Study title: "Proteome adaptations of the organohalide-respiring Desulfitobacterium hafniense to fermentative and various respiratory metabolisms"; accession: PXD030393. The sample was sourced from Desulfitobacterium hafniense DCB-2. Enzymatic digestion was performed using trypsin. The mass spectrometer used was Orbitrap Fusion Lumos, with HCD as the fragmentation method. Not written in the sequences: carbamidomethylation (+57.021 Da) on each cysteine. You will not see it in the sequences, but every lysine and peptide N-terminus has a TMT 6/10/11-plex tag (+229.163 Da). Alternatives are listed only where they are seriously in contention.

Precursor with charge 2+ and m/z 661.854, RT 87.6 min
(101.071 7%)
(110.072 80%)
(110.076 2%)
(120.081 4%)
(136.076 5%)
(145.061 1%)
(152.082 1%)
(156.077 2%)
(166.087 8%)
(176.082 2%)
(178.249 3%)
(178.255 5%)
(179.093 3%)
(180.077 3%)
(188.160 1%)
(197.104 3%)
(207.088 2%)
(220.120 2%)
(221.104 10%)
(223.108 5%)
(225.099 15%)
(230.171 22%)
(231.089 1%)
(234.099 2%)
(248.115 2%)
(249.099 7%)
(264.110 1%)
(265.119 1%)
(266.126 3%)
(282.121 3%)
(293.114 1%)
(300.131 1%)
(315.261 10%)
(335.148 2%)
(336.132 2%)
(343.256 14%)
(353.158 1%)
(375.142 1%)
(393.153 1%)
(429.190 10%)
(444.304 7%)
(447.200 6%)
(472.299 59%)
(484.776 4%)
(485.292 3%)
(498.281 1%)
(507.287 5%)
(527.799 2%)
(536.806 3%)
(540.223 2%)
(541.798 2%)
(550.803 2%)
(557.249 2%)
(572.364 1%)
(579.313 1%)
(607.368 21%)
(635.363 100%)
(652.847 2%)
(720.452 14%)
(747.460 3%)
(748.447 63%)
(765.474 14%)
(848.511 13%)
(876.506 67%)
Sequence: IEYIQHSGF
Match confidence: confident
Monoisotopic mass: 1321.6869 Da
Backbone bonds with an ion: 8 of 8
Taxon: Desulfitobacterium hafniense
Specificity: one end was not made by the enzyme
Residues the ladder does not order: none
Explained peaks: 101.071 = imm. Q | 110.072 = imm. H | 120.081 = imm. F | 136.076 = imm. Y | 145.061 = internal-SG | 166.087 = y1+ | 197.104 = internal-HS-CO | 207.088 = internal-HS-H2O | 223.108 = y2+ | 225.099 = internal-HS | 230.171 = cleaved tag | 264.110 = internal-HSG-H2O | 265.119 = internal-EY-CO | 266.126 = internal-QH | 282.121 = internal-HSG | 293.114 = internal-EY | 315.261 = a1+ | 335.148 = internal-QHS-H2O | 343.256 = b1+ | 353.158 = internal-QHS | 429.190 = y4-H2O+ | 444.304 = a2+ | 447.200 = y4+ | 472.299 = b2+ | 498.281 = b6-H2O++ | 507.287 = b6++ | 541.798 = b7-H2O++ | 550.803 = b7++ | 557.249 = y5-H2O+ | 579.313 = b8++ | 607.368 = a3+ | 635.363 = b3+ | 652.847 = precursor-H2O++ | 720.452 = a4+ | 748.447 = b4+ | 848.511 = a5+ | 876.506 = b5+